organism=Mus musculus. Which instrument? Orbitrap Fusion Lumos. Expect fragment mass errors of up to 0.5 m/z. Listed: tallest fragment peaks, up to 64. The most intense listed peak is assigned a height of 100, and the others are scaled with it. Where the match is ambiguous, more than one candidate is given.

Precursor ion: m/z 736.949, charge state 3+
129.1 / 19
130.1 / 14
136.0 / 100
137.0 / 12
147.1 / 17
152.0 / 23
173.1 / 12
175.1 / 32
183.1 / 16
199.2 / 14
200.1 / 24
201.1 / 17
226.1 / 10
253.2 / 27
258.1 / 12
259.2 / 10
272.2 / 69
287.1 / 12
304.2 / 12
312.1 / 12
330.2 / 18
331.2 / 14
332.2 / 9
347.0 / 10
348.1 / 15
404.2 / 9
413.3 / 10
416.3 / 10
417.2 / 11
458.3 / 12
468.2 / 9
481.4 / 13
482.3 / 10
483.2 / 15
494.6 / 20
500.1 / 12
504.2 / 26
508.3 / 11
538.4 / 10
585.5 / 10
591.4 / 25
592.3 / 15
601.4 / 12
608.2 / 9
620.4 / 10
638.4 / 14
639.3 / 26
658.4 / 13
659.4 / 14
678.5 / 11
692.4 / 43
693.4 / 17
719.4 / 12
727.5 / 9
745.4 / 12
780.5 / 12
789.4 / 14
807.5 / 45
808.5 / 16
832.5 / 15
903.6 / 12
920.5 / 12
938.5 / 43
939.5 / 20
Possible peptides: {"AQSNGS(+79.97)GNGSDSEMDTSSLER": 0.45, "AQSNGSGNGS(+79.97)DSEMDTSSLER": 0.25, "AQSNGSGNGSDS(+79.97)EMDTSSLER": 0.20, "AQS(+79.97)NGSGNGSDSEMDTSSLER": 0.10}
Measured neutral mass: 2207.825 Da
Fragment matches (best match): y1 (175.1), b2-NH3 (183.1), b2 (200.1), y2 (304.2), y3 (417.2), b5 (458.3), y4 (504.2), y5 (591.4), b6-NH3 (608.2), y6 (692.4), y6 13C (693.4), y7-H2O (789.4), y7 (807.5), y7 13C (808.5), y8-H2O (920.5), y8 (938.5), y8 13C (939.5)